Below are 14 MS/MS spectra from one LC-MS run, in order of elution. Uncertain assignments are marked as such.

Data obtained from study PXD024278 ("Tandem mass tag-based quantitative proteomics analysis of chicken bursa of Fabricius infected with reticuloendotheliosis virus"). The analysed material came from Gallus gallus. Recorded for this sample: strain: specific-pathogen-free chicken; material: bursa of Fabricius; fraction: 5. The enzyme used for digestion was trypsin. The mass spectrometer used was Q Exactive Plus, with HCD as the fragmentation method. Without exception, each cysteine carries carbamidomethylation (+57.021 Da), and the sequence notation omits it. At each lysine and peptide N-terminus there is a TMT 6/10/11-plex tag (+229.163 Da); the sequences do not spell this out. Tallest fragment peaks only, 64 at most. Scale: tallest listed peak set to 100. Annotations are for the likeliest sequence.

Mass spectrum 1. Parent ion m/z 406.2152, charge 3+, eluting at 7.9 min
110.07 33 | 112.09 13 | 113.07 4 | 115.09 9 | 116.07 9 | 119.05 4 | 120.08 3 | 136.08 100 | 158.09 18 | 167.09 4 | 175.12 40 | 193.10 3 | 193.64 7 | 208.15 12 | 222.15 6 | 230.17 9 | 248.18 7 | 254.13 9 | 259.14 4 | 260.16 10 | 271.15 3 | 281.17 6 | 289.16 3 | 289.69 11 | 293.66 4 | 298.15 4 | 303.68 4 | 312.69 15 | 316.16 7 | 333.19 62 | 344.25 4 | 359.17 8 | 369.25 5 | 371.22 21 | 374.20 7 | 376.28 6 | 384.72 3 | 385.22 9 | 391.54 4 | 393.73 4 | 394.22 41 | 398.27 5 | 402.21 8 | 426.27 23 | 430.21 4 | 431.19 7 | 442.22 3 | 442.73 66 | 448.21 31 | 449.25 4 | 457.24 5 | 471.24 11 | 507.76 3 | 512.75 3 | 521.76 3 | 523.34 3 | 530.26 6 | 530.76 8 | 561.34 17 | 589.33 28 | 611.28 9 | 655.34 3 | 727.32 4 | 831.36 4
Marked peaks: 175.12 = y1; 333.19 = y3; 448.21 = y4; 611.28 = y5; 831.36 = y7; 193.64 = b1++; 222.15 = b2++; 303.68 = b3++; 385.22 = b4++; 442.73 = b5++; 471.24 = b6++; 521.76 = b7++; 158.09 = y1-NH3; 259.14 = y2-NH3; 316.16 = y3-NH3; 430.21 = y4-H2O; 431.19 = y4-NH3; 426.27 = b2-NH3; 589.33 = b3-NH3; 512.75 = b7-H2O++; 112.09 = R-NH3 immonium; 136.08 = Y immonium; 230.17 = cleaved tag
Likeliest peptide: RGYYN[Deamidated]GTR
Confidence in the match: very high
Theoretical neutral mass: 1215.6199 Da | Error: +3.2 ppm | Cleavages seen: 7 of 7 | Order not fixed by the main ion series: none

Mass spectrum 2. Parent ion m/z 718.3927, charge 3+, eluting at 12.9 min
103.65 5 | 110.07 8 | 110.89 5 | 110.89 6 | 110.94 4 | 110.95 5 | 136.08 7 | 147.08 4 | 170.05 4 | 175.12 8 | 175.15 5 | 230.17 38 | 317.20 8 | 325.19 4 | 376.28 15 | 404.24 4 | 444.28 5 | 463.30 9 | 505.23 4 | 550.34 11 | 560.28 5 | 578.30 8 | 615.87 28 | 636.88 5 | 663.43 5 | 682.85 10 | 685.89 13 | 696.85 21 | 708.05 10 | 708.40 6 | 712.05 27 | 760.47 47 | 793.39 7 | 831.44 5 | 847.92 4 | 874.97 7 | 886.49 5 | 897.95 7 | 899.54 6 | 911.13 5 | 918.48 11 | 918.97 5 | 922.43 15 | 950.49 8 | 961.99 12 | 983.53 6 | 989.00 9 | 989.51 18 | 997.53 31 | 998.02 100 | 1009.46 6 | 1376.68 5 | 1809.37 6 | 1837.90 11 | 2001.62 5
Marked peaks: 376.28 = y1; 463.30 = y2; 550.34 = y3; 663.43 = y4; 760.47 = y5; 615.87 = y9++; 831.44 = y13++; 874.97 = y14++; 918.48 = y15++; 317.20 = b1; 404.24 = b2; 578.30 = b4; 793.39 = b6; 922.43 = b7; 1009.46 = b8; 696.85 = b11++; 899.54 = y6-NH3; 560.28 = b4-H2O; 712.05 = precursor-H2O+++; 230.17 = cleaved tag
Likeliest peptide: SSSSSQESLNRPLSSK isolated at M+1
Confidence in the match: very high
Theoretical neutral mass: 2151.1537 Da | Cleavages seen: 12 of 15 | Order not fixed by the main ion series: S5-Q6, L9-R11

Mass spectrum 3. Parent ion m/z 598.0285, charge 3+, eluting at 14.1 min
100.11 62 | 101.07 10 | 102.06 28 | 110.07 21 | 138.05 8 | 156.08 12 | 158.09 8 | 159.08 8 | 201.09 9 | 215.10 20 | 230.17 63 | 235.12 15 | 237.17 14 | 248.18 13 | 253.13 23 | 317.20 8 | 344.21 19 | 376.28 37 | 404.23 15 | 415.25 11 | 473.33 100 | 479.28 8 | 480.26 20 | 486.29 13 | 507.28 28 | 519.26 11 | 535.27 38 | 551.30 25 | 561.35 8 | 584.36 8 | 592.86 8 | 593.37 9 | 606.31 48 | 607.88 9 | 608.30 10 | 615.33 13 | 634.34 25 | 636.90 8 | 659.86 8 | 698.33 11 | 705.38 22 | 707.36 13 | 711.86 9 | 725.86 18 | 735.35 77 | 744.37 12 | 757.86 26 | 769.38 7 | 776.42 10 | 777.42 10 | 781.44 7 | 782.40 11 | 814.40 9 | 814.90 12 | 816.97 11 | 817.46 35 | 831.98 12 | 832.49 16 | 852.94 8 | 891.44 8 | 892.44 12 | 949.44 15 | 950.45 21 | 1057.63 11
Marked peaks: 376.28 = y1; 473.33 = y2; 237.17 = y2++; 636.90 = y7++; 317.20 = b1; 404.23 = b2; 519.26 = b3; 659.86 = b8++; 584.36 = y3-H2O; 102.06 = E immonium; 230.17 = cleaved tag
Likeliest peptide: SSDLAKEEPK isolated at M+1
Confidence in the match: high
Theoretical neutral mass: 1790.0394 Da | Cleavages seen: 5 of 9 | Order not fixed by the main ion series: L4-E8

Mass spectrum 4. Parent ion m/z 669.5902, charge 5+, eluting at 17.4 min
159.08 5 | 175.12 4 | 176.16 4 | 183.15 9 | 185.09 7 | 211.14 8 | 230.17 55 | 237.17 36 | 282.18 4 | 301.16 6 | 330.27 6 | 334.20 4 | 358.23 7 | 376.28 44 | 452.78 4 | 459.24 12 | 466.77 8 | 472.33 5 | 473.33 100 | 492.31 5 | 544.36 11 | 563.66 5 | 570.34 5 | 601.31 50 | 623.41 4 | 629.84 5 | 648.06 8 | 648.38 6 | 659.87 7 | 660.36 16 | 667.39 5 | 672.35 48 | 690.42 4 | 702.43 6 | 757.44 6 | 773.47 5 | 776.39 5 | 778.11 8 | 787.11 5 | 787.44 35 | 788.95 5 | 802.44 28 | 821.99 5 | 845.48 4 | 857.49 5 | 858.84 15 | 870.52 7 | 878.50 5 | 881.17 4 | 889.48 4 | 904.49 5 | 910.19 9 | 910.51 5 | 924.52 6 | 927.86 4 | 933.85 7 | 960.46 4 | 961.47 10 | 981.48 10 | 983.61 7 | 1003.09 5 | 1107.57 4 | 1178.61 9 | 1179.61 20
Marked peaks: 376.28 = y1; 473.33 = y2; 237.17 = y2++; 544.36 = y3; 702.43 = y5; 773.47 = y6; 983.61 = y8; 492.31 = y8++; 821.99 = y12++; 870.52 = y13++; 1003.09 = y16++; 858.84 = y19+++; 358.23 = b1; 601.31 = b3; 672.35 = b4; 981.48 = b7; 802.44 = b11++; 787.44 = b16+++; 857.49 = b18+++; 881.17 = b19+++; 910.19 = b20+++; 933.85 = b21+++; 159.08 = int(AS); 183.15 = int(PL-CO); 185.09 = int(PS); 211.14 = int(PL); 282.18 = int(PLA); 570.34 = int(PDK); 623.41 = int(KPPA); 667.39 = int(PPDK); 757.44 = int(PSSQK); 230.17 = cleaved tag
Likeliest peptide: QQDAPPDKPPAPSSQKPLASAAPK isolated at M+1
Confidence in the match: very high
Theoretical neutral mass: 3341.9119 Da | Cleavages seen: 15 of 23 | Order not fixed by the main ion series: Q2-D3, P6-D7, P9-A11, S13-K16, P17-L18

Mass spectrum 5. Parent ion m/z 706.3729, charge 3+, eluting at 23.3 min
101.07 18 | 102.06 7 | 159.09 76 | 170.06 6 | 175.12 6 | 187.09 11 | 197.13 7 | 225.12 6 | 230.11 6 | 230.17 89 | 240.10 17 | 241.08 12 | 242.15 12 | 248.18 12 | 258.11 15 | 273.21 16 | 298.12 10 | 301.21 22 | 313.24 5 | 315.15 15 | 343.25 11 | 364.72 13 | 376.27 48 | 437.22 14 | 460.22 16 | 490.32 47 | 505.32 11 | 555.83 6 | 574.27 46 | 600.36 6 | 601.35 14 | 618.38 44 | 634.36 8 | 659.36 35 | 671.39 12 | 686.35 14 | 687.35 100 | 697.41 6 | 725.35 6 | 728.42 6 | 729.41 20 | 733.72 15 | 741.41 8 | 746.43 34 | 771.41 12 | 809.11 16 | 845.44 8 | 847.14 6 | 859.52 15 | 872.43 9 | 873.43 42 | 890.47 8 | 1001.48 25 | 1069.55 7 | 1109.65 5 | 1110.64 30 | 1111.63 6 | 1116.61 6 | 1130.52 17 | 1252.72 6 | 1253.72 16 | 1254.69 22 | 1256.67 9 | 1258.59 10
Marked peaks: 376.27 = y1; 490.32 = y2; 618.38 = y3; 746.43 = y4; 859.52 = y5; 1116.61 = y7; 460.22 = b2; 574.27 = b3; 687.35 = b4; 873.43 = b5; 1001.48 = b6; 1130.52 = b7; 1258.59 = b8; 600.36 = y3-H2O; 601.35 = y3-NH3; 728.42 = y4-H2O; 729.41 = y4-NH3; 659.36 = a4; 845.44 = a5; 230.11 = int(QE-CO); 240.10 = int(QE-H2O); 242.15 = int(QL); 258.11 = int(QE); 315.15 = int(WQ); 101.07 = Q immonium; 102.06 = E immonium; 159.09 = W immonium; 230.17 = cleaved tag
Likeliest peptide: DN[Deamidated]NIWQEQLQQNK
Confidence in the match: high
Theoretical neutral mass: 2116.0955 Da | Error: +0.7 ppm | Cleavages seen: 11 of 12 | Order not fixed by the main ion series: D1-N2

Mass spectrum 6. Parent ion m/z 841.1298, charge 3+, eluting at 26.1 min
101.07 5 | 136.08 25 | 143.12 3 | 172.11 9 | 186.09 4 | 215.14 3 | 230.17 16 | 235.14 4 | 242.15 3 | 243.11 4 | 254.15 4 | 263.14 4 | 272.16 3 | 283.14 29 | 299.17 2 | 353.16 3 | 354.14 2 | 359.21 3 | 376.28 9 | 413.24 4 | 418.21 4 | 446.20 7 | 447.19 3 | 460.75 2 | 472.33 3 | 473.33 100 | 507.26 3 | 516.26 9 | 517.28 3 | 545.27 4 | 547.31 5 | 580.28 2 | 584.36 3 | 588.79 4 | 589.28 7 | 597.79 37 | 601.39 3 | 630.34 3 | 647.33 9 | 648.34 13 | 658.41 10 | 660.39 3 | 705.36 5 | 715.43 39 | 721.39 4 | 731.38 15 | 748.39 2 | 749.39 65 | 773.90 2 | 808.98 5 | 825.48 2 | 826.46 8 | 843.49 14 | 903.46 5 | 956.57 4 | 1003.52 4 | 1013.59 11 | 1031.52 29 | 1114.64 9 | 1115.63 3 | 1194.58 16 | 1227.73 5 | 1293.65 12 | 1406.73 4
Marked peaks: 376.28 = y1; 473.33 = y2; 601.39 = y3; 658.41 = y4; 715.43 = y5; 843.49 = y6; 956.57 = y7; 1013.59 = y8; 1114.64 = y9; 1227.73 = y10; 359.21 = b1; 648.34 = b4; 749.39 = b5; 903.46 = b7; 1031.52 = b8; 1194.58 = b9; 1293.65 = b10; 1406.73 = b11; 584.36 = y3-NH3; 826.46 = y6-NH3; 731.38 = b5-H2O; 721.39 = a5; 1003.52 = a8; 186.09 = int(GQ); 215.14 = int(LT); 235.14 = int(YV-CO); 242.15 = int(LQ); 243.11 = int(QGG); 254.15 = int(LTG-H2O); 263.14 = int(YV); 272.16 = int(LTG); 283.14 = int(PGQ); 299.17 = int(GLQ); 545.27 = int(PGQYV); 101.07 = Q immonium; 136.08 = Y immonium; 230.17 = cleaved tag
Likeliest peptide: ESTTTPGQYVLTGLQGGQPK isolated at M+1
Confidence in the match: very high
Theoretical neutral mass: 2519.3637 Da | Cleavages seen: 16 of 19 | Order not fixed by the main ion series: S2-T4, P6-G7

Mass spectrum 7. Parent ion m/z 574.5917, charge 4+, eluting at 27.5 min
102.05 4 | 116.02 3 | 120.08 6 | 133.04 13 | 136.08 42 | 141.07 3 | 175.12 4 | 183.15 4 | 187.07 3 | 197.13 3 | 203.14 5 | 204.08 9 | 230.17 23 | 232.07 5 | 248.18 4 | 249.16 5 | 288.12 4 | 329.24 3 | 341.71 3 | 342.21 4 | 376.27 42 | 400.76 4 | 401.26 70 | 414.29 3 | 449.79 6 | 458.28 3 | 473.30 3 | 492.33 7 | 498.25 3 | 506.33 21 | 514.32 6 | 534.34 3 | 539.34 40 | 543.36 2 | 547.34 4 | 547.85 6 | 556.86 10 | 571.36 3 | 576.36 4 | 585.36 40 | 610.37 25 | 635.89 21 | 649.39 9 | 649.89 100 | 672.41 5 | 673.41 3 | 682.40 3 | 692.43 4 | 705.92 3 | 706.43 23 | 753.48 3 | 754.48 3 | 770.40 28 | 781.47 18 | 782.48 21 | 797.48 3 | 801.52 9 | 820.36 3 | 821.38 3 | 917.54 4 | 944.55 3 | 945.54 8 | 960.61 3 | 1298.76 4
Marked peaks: 376.27 = y1; 539.34 = y2; 610.37 = y3; 770.40 = y4; 801.52 = b3; 401.26 = b3++; 449.79 = b4++; 506.33 = b5++; 556.86 = b6++; 1298.76 = b8; 649.89 = b8++; 706.43 = b9++; 547.85 = b6-H2O++; 576.36 = b7-H2O++; 187.07 = int(GE); 204.08 = int(CA-CO); 232.07 = int(CA); 288.12 = int(TGE); 498.25 = int(PITGE); 102.05 = E immonium; 133.04 = C(cam) immonium; 136.08 = Y immonium; 230.17 = cleaved tag
Likeliest peptide: KVDPITGELICAYK isolated at M+1
Confidence in the match: very high
Theoretical neutral mass: 2293.3324 Da | Cleavages seen: 10 of 13 | Order not fixed by the main ion series: K1-D3, G7-E8

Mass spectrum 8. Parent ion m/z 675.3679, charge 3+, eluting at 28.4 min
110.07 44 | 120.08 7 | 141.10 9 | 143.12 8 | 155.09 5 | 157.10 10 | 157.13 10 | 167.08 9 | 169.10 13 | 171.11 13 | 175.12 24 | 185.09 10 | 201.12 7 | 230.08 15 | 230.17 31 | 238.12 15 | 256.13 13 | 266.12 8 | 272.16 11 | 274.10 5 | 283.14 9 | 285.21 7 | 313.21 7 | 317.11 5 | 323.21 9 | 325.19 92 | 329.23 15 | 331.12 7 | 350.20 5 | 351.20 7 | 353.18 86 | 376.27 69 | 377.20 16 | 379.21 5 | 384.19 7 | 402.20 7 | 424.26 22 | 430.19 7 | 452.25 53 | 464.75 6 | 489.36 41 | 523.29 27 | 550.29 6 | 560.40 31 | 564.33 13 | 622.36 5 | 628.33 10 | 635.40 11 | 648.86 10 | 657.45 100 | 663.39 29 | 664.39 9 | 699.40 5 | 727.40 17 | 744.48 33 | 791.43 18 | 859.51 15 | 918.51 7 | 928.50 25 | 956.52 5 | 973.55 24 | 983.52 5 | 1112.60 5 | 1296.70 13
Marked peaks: 175.12 = y1; 550.29 = y4; 791.43 = y6; 928.50 = y7; 464.75 = y7++; 1112.60 = y9; 1296.70 = y11; 648.86 = y11++; 377.20 = b1; 628.33 = b4; 727.40 = b5; 564.33 = b4-CH4SO; 918.51 = b8-CH4SO; 699.40 = a5; 110.07 = H immonium; 120.08 = F immonium; 230.17 = cleaved tag
Likeliest peptide: M[Oxidation]PPGVPSAIHQLFLDR isolated at M+1
Confidence in the match: high
Theoretical neutral mass: 2022.0924 Da | Cleavages seen: 8 of 15 | Order not fixed by the main ion series: P2-G4, P6-S7, A8-I9, Q11-L12, F13-D15

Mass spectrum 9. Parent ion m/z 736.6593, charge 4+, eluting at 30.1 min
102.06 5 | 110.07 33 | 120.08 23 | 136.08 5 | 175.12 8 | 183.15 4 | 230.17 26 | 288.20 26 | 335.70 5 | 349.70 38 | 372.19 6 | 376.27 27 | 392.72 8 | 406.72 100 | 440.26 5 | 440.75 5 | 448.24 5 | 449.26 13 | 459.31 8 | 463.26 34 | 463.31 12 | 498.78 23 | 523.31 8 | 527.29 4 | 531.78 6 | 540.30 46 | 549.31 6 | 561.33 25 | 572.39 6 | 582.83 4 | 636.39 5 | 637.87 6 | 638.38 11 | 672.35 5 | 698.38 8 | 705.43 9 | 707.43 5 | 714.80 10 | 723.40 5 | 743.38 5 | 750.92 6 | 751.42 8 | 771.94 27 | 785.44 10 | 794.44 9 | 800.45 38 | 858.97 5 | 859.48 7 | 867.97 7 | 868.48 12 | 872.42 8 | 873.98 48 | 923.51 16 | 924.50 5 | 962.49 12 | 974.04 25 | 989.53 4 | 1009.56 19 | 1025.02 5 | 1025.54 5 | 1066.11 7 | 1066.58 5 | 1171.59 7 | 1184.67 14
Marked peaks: 376.27 = y1; 463.31 = y2; 962.49 = y7; 723.40 = y11++; 771.94 = y12++; 800.45 = y13++; 873.98 = y14++; 923.51 = y15++; 974.04 = y16++; 1009.56 = y17++; 1066.11 = y18++; 448.24 = b2; 561.33 = b3; 698.38 = b4; 349.70 = b4++; 406.72 = b5++; 463.26 = b6++; 498.78 = b7++; 549.31 = b8++; 540.30 = b8-H2O++; 102.06 = E immonium; 110.07 = H immonium; 120.08 = F immonium; 230.17 = cleaved tag
Likeliest peptide: MSLHNLATVFGPTLLRPSEGESK isolated at M+1
Confidence in the match: very high
Theoretical neutral mass: 2941.6101 Da | Cleavages seen: 14 of 22 | Order not fixed by the main ion series: M1-S2, T13-R16, P17-E21

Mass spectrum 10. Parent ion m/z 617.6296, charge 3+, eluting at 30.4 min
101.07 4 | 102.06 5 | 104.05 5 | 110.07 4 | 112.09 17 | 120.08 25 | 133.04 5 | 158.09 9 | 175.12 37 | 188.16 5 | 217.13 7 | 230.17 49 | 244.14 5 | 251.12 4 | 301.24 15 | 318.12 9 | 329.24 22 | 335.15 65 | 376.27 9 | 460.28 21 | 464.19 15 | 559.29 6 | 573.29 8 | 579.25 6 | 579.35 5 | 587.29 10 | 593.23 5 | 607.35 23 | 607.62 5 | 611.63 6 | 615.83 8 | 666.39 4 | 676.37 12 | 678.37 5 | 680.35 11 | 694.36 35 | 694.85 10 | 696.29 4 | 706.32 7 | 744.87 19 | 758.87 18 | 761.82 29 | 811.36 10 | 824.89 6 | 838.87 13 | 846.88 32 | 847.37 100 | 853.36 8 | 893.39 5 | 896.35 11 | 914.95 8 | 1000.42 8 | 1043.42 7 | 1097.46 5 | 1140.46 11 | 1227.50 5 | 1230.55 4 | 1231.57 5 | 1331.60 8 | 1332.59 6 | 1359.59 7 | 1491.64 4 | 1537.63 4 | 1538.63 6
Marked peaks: no ion series assigned
Likeliest peptide: not identified

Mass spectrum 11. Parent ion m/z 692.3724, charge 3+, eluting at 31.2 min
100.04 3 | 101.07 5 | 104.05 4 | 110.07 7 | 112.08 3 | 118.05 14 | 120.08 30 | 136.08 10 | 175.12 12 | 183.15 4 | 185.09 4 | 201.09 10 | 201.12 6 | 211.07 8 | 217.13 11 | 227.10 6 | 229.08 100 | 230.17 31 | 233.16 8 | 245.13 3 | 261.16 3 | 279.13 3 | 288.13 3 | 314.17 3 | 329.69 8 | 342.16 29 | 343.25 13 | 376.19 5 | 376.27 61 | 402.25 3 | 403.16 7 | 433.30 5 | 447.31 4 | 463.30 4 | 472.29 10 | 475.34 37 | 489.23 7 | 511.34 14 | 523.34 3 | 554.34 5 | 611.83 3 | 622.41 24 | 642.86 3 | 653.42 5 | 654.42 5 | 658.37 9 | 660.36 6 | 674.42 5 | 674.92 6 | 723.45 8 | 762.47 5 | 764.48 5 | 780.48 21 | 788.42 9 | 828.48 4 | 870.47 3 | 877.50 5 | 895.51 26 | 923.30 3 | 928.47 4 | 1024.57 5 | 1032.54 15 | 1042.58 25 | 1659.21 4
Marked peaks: 175.12 = y1; 660.36 = y6; 788.42 = y7; 1032.54 = y9; 343.25 = b1; 511.34 = b3; 658.37 = b4; 828.48 = b6; 1042.58 = b8; 764.48 = b6-CH4SO; 1024.57 = b8-H2O; 101.07 = Q immonium; 104.05 = M immonium; 120.08 = F immonium; 230.17 = cleaved tag
Likeliest peptide: IPAM[Oxidation]LGVDPFQSTPSLR isolated at M+1
Confidence in the match: high
Theoretical neutral mass: 2073.1132 Da | Cleavages seen: 8 of 16 | Order not fixed by the main ion series: P2-A3, L5-G6, V7-D8, P9-F10, S12-L16

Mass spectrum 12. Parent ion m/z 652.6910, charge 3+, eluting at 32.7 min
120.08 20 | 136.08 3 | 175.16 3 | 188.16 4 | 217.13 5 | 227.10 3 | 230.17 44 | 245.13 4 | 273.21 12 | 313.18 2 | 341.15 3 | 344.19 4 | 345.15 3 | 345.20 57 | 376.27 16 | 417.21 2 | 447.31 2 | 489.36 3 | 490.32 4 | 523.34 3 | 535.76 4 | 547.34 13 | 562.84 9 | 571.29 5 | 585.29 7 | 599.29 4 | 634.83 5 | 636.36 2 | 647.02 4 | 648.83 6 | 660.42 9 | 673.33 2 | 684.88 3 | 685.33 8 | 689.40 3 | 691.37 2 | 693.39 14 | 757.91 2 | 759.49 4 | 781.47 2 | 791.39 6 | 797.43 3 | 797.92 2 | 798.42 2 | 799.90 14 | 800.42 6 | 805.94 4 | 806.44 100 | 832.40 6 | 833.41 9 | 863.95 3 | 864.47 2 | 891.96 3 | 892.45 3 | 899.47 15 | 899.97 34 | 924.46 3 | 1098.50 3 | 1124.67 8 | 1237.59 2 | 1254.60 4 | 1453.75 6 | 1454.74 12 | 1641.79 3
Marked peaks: no ion series assigned
Likeliest peptide: unknown

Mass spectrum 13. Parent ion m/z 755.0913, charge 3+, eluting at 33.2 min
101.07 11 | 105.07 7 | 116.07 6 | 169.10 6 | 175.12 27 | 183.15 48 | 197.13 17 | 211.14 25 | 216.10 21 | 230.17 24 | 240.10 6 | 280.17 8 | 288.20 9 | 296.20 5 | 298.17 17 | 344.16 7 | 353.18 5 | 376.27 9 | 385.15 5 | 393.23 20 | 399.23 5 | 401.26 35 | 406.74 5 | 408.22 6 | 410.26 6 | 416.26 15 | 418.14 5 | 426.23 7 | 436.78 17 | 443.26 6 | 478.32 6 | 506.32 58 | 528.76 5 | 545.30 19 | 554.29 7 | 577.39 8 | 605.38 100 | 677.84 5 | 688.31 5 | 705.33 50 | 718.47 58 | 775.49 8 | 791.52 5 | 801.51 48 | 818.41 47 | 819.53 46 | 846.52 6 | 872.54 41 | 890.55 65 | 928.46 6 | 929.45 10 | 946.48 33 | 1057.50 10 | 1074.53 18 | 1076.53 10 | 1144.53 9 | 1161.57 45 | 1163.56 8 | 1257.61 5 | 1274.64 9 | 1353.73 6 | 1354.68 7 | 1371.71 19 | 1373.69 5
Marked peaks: 175.12 = y1; 288.20 = y2; 416.26 = y3; 545.30 = y4; 705.33 = y5; 818.41 = y6; 946.48 = y7; 1074.53 = y8; 1161.57 = y9; 1274.64 = y10; 1371.71 = y11; 393.23 = b1; 506.32 = b2; 605.38 = b3; 718.47 = b4; 890.55 = b6; 399.23 = y3-NH3; 688.31 = y5-NH3; 928.46 = y7-H2O; 929.45 = y7-NH3; 1057.50 = y8-NH3; 528.76 = y8-H2O++; 1354.68 = y11-NH3; 677.84 = y11-NH3++; 801.51 = b5-H2O; 872.54 = b6-H2O; 478.32 = a2; 577.39 = a3; 169.10 = int(AP); 183.15 = int(PL-CO); 211.14 = int(PL); 216.10 = int(SQ); 280.17 = int(PLS-H2O); 298.17 = int(PLS); 344.16 = int(SQQ); 418.14 = int(CEQ); 426.23 = int(PLSQ); 554.29 = int(PLSQQ); 101.07 = Q immonium; 230.17 = cleaved tag
Likeliest peptide: YLVLTAPLSQQLCEQLR isolated at M+2
Confidence in the match: very high
Theoretical neutral mass: 2260.2452 Da | Cleavages seen: 15 of 16 | Order not fixed by the main ion series: T5-A6

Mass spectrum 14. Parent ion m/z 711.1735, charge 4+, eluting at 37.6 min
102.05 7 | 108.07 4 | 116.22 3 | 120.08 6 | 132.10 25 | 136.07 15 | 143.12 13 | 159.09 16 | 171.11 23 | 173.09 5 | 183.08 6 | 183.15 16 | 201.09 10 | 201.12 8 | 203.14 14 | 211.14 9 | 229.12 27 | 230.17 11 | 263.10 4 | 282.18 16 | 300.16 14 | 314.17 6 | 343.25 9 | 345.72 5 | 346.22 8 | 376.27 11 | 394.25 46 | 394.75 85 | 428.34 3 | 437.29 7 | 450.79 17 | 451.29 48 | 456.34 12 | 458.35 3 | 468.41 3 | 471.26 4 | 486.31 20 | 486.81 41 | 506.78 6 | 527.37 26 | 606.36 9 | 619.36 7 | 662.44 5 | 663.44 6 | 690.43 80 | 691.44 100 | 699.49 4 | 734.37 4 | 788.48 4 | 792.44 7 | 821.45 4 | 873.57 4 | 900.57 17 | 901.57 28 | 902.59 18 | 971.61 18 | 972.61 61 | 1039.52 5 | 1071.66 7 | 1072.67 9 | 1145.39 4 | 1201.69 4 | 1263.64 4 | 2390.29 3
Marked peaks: 376.27 = y1; 343.25 = b1; 456.34 = b2; 788.48 = b6; 901.57 = b7; 972.61 = b8; 428.34 = a2; 873.57 = a7; 120.08 = F immonium; 159.09 = W immonium; 230.17 = cleaved tag
Likeliest peptide: ILFAGGLAGIFN[Deamidated]WAVAIPPDVLK
Confidence in the match: very low